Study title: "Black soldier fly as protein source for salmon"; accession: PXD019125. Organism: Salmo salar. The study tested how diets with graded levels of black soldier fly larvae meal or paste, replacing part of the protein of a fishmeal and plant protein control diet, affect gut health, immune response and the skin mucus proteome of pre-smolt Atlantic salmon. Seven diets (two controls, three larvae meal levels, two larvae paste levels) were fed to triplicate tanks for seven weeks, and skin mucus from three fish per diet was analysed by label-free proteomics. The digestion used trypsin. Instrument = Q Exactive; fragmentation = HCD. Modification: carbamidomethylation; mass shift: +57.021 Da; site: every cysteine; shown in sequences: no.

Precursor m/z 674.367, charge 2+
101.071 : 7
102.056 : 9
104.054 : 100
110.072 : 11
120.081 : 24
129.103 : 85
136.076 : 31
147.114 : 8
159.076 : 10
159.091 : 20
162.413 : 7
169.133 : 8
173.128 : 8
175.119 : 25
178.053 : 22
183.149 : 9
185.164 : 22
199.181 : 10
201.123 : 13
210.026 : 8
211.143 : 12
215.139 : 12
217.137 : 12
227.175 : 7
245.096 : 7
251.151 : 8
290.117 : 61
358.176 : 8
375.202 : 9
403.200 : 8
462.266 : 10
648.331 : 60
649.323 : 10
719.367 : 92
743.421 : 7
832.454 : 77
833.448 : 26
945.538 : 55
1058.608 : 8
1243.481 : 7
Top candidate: TGMILLAGEVTSR, 0.99
Modifications: none | Chemical formula: C57H102N16O19S | Monoisotopic mass: 1346.7228 Da | Explained intensity: 58% | Backbone bonds with an ion: 8 of 12 | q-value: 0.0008 | Measured neutral mass: 1346.719 Da | Order taken from the database: T1-G2, G8-E9, V10-S12
Fragment assignments: [(175.119, "y1"), (462.266, "y4"), (648.331, "y6"), (719.367, "y7"), (832.454, "y8"), (945.538, "y9"), (159.076, "b2"), (290.117, "b3"), (403.200, "b4"), (173.128, "internal VT-CO"), (199.181, "internal IL-CO"), (201.123, "internal VT"), (227.175, "internal IL"), (102.056, "imm E"), (104.054, "imm M")]